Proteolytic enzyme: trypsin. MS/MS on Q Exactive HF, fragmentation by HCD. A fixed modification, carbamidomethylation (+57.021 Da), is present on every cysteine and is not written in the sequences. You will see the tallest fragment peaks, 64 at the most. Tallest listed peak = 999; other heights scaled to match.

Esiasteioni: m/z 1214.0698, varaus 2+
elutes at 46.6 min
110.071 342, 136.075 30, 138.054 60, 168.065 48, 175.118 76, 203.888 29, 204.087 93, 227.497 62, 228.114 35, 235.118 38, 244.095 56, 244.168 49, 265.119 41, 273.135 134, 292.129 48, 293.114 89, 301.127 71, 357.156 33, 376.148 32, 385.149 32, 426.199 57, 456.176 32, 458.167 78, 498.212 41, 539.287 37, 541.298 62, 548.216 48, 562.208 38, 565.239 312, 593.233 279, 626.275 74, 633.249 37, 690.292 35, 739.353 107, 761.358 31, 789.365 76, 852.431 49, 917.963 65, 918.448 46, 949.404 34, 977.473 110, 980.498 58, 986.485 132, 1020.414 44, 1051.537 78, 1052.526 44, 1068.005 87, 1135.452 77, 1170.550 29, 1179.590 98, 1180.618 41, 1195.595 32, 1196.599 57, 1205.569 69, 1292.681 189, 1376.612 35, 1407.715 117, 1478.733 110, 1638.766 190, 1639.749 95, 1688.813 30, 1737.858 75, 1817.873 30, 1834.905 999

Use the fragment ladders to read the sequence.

The precursor sits at m/z 1214.0698 with charge 2+, so the neutral mass is 2426.125 Da.

We read the y series from the C-terminus, starting from water plus a proton (19.018):
y1 175.118: +156.100 = R
y3 498.212: +323.094 = a gap that could be C(+57.02) + Y
y4 626.275: +128.063 = Q
y5 739.353: +113.078 = L/I
y6 852.431: +113.078 = L/I
y7 980.498: +128.067 = Q
y8 1051.537: +71.039 = A
y9 1179.590: +128.053 = Q
y10 1292.681: +113.091 = L/I
y11 1407.715: +115.034 = D
y12 1478.733: +71.018 = A
y13 1638.766: +160.033 = C(+57.02)
y15 1834.905: +196.139 = a gap that could be P + V
From the last y ion up to MH+: 592.23 = a gap of unknown composition

Stepping through the b ions from the N-terminus, beginning from a proton (1.007):
b2 293.114: +292.107 = a gap that could be E + Y
b3 456.176: +163.062 = Y
b4 593.233: +137.057 = H
b5 690.292: +97.059 = P
b6 789.365: +99.073 = V
b7 949.404: +160.039 = C(+57.02)
b9 1135.452: +186.048 = a gap that could be A + D, or E + G
b11 1376.612: +241.160 = a gap that could be K + L/I, or L/I + Q

What the steps support is {292.107}YHPVCADLQAQLLQ{323.094}R; they leave the rest open. L = Leu or Ile.

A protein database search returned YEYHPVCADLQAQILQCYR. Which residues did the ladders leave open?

Gap 292.107 -> YE (292.106)
Gap 323.094 -> C(+57.02)Y (323.094)
Total: 2426.115 Da calculated, 2426.125 Da from the precursor.

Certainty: 99%
Peak identities:
m/z 110.071: imm H
m/z 136.075: imm Y
m/z 175.118: y1
m/z 235.118: HP internal
m/z 265.119: a2
m/z 273.135: YH-CO internal
m/z 293.114: b2
m/z 301.127: YH internal
m/z 456.176: b3
m/z 498.212: y3
m/z 565.239: a4
m/z 593.233: b4
m/z 626.275: y4
m/z 690.292: b5
m/z 739.353: y5
m/z 761.358: a6
m/z 789.365: b6
m/z 852.431: y6
m/z 917.963: y15++
m/z 949.404: b7
m/z 977.473: y16-H2O++
m/z 980.498: y7
m/z 986.485: y16++
m/z 1020.414: b8
m/z 1051.537: y8
m/z 1068.005: y17++
m/z 1135.452: b9
m/z 1179.590: y9
m/z 1205.569: precursor-NH3++
m/z 1292.681: y10
m/z 1376.612: b11
m/z 1407.715: y11
m/z 1478.733: y12
m/z 1638.766: y13
m/z 1737.858: y14
m/z 1817.873: y15-NH3
m/z 1834.905: y15